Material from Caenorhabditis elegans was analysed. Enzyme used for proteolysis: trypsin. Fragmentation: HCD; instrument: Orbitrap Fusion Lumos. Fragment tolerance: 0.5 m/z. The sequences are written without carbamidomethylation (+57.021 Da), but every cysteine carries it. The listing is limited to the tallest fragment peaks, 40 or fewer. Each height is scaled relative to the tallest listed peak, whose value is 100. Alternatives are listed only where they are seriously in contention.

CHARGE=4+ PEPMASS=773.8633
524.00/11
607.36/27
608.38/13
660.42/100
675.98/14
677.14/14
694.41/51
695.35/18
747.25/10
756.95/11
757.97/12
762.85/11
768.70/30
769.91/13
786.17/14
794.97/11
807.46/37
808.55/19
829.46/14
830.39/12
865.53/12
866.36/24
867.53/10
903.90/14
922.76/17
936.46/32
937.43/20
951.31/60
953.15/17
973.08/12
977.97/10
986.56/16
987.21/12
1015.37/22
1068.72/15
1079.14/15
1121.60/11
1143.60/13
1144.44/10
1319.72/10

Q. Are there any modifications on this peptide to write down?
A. No modifications to list.

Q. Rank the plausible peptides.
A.
- IKWEDYREMVYGSADGAGQELSPEYAK, 99%

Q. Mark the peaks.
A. 607.36 is y5, 608.38 is y5+i, 675.98 is b10(2+), 694.41 is y6, 695.35 is y6+i, 762.85 is b20(3+), 786.17 is b12(2+), 807.46 is y7, 808.55 is y7+i, 829.46 is b13(2+) or b22(3+), 922.76 is b15(2+), 936.46 is y8, 937.43 is y8+i, 951.31 is b16(2+) or y25(3+), 986.56 is b17(2+), 987.21 is y19(2+), 1015.37 is b18(2+), 1079.14 is b19(2+), 1121.60 is y10, 1143.60 is b20(2+)

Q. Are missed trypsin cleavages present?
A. Uncut after K2 and R7; total 2.